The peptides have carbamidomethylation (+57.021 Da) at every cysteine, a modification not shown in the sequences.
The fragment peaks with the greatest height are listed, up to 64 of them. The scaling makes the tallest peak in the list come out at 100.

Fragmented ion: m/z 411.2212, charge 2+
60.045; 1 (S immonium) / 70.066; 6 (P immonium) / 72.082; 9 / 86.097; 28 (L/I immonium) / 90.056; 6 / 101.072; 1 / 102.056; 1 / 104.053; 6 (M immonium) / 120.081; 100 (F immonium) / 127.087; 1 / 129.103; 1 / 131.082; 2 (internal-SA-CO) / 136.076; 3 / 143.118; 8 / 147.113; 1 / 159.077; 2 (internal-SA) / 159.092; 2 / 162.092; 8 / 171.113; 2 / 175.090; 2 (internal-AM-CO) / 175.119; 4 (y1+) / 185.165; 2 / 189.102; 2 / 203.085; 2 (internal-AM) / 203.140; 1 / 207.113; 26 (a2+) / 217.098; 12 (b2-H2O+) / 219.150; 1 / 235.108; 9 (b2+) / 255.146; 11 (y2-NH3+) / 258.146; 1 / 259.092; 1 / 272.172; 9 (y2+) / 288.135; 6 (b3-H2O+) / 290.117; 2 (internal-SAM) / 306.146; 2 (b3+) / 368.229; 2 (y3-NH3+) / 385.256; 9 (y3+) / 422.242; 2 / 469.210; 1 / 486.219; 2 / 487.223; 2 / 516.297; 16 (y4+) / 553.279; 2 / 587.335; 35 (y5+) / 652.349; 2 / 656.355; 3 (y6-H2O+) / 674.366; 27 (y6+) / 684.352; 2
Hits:
1. FSAMLPR, 99%
Modified residues: none | Precursor error: +1.6 ppm | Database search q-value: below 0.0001 | Source protein: Insecticidal toxin complex protein TccB (GPY51_13265, A0A6L9JTC1) | Protein positions: 1054-1060 | Taxon: Photorhabdus laumondii

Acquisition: The sample derives from Photorhabdus laumondii. Protease: trypsin. Spectra were acquired on Q Exactive.